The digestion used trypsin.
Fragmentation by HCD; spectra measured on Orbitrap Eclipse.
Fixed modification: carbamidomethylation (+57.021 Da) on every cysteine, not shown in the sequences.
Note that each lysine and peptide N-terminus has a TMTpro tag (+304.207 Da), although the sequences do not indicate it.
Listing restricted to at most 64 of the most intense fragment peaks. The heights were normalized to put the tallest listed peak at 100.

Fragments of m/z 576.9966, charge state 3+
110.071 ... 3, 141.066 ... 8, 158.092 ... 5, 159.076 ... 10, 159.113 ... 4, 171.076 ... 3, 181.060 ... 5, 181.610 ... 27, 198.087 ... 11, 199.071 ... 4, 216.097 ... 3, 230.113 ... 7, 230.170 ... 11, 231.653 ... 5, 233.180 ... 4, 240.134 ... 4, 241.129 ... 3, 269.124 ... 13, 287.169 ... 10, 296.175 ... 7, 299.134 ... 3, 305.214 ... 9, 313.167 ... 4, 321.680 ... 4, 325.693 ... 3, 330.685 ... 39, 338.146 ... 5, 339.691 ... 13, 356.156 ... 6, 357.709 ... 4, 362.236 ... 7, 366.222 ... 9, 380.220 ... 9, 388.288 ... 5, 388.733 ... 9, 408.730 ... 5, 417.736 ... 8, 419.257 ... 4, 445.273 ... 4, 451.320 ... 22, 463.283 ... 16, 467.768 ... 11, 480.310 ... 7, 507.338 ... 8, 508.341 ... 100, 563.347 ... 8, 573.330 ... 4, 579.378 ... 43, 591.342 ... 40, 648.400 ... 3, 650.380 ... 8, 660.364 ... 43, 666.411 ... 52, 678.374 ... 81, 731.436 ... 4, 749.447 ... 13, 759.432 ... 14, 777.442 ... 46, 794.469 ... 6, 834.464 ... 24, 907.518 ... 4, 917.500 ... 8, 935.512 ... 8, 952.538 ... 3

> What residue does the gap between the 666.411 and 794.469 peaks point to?
With a residue mass of 128.059, glutamine (Q) matches the gap of 128.058.

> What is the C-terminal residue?
Lysine, written K.

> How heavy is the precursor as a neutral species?
The neutral mass is 1727.968 Da, from (m/z − 1.00728) × 3.

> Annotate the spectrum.
int GT-H2O at 141.066, int GT at 159.076, int QS-H2O at 198.087, int QS at 216.097, int TQ at 230.113, intact tag at 305.214, b1 at 362.236, y9+++ at 380.220, y5-H2O++ at 388.733, b2-H2O at 445.273, y1 at 451.320, b2 at 463.283, y7-H2O++ at 467.768, y2 at 508.341, a3 at 563.347, b3-H2O at 573.330, y3 at 579.378, b3 at 591.342, y4-H2O at 648.400, a4 at 650.380, b4-H2O at 660.364, y4 at 666.411, b4 at 678.374, a5 at 749.447, b5-H2O at 759.432, b5 at 777.442, y5 at 794.469, b6 at 834.464, a7 at 907.518, b7-H2O at 917.500, b7 at 935.512, y7 at 952.538

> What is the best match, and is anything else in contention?
GTQSVGTQSAGK
Estimated confidence: almost certain, 99%